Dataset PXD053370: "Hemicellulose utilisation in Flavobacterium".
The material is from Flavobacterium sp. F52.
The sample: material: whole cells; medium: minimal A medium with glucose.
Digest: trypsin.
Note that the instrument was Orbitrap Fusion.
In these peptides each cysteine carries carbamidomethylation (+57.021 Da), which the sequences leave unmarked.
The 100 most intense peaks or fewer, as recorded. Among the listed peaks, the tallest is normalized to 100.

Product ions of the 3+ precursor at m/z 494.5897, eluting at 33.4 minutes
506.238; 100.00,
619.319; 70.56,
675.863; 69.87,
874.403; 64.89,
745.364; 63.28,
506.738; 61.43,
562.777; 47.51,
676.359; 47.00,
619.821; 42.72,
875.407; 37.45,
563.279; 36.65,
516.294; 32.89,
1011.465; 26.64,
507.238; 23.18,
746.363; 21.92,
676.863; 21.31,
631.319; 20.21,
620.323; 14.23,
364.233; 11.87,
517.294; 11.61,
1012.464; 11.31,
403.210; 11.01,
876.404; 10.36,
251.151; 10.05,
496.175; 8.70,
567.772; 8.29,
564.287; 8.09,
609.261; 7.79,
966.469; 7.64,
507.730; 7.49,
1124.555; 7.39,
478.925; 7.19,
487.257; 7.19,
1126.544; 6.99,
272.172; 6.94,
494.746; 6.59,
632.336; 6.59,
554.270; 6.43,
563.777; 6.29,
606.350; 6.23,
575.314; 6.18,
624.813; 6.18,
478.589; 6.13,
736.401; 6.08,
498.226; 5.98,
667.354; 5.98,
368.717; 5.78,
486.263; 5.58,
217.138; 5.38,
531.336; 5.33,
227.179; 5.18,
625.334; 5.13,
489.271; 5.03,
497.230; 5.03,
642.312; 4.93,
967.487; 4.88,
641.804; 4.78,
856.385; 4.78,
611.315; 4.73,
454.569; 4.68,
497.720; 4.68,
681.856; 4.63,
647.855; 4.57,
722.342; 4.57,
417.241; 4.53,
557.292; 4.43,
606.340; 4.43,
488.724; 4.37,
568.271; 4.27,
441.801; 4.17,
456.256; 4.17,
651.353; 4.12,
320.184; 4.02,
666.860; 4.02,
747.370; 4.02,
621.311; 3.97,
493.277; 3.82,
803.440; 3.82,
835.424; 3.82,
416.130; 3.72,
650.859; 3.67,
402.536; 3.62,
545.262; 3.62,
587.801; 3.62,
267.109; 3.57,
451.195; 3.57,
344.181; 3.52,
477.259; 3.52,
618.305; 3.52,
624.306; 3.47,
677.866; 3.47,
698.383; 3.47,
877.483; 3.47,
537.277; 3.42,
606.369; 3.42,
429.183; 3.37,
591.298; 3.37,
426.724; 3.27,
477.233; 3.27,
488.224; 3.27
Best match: MLILHENDLMPR
How sure: 0.99
Competing matches: nothing close
PTMs: none | Formula: C64H108N18O18S2 | Monoisotopic mass: 1480.7530 Da | Error: -3.9 ppm | Explained intensity: 77% | Bond coverage: 10 of 11 | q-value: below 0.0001 | Order taken from the database: P11-R12
Annotation:
* 506.24 = y8++
* 619.32 = y10++
* 675.86 = y11++
* 874.40 = y7
* 745.36 = y6
* 506.74 = y8++ M+1
* 562.78 = y9++
* 676.36 = y11++ M+1
* 619.82 = y10++ M+1
* 875.41 = y7 M+1
* 563.28 = y9++ M+1
* 516.29 = y4
* 1011.47 = y8
* 507.24 = y8++ M+2
* 746.36 = y6 M+1
* 676.86 = y11++ M+2
* 631.32 = y5
* 620.32 = y10++ M+2
* 364.23 = internal-ILH
* 517.29 = y4 M+1
* 1012.46 = y8 M+1
* 403.21 = y3
* 876.40 = y7 M+2
* 251.15 = internal-LH
* 496.18 = internal-HEND
* 966.47 = b8
* 1124.56 = y9
* 272.17 = y2
* 554.27 = y9-NH3++
* 563.78 = y9++ M+2
* 667.35 = y11-NH3++
* 217.14 = a2
* 497.23 = y8-H2O++
* 856.39 = y7-H2O
* 497.72 = y8-NH3++
* 666.86 = y11-H2O++
* 747.37 = y6 M+2
* 493.28 = internal-ILHE
* 267.11 = internal-HE